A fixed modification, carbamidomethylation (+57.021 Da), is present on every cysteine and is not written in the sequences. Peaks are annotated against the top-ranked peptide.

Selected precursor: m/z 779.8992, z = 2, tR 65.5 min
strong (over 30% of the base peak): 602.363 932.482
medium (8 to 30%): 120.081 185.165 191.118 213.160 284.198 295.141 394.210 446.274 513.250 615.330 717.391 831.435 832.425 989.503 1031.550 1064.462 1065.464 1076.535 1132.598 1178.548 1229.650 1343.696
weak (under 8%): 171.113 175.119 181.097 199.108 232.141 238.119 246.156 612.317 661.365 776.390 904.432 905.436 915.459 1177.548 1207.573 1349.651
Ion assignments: -
Ranking: no peptide assigned
Observed mass: 1557.784 Da

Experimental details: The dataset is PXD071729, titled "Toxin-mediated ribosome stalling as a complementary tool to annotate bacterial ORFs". Species: Mycobacterium tuberculosis H37Rv. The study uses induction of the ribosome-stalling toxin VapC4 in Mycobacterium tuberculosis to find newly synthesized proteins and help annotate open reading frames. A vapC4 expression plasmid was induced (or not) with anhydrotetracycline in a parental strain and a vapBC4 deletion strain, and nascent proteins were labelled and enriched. Digestion was done with trypsin. The spectra were recorded on Orbitrap Eclipse.